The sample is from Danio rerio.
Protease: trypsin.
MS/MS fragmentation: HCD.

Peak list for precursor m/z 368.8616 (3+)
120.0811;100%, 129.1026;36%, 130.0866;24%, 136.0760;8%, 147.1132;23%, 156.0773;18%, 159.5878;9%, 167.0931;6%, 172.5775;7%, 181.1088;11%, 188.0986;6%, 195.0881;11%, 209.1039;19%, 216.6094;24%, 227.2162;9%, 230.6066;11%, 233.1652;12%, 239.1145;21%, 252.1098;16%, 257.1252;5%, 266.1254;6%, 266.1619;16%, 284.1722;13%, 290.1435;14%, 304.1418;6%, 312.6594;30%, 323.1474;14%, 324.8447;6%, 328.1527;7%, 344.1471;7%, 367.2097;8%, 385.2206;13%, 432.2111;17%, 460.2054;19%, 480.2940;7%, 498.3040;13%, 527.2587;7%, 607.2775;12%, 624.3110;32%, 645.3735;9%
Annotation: 147.1132 -> y1; 284.1722 -> y2; 385.2206 -> y3; 498.3040 -> y4; 645.3735 -> y5; 252.1098 -> b3; 323.1474 -> b4; 460.2054 -> b5; 230.6066 -> b5 2+; 607.2775 -> b6; 304.1418 -> b6 2+; 129.1026 -> y1-H2O; 130.0866 -> y1-NH3; 266.1619 -> y2-H2O; 367.2097 -> y3-H2O; 480.2940 -> y4-H2O; 432.2111 -> a5; 167.0931 -> GH-CO internal; 181.1088 -> HA-CO internal; 195.0881 -> GH internal; 209.1039 -> HA internal; 239.1145 -> TH internal; 266.1254 -> GHA internal; 120.0811 -> imm. F
Suggested sequence: GGHAHFLTHK
Probability: 0.80
Other possibilities: GGHAHFITHK - 0.20
Leucine and isoleucine cannot be told apart here.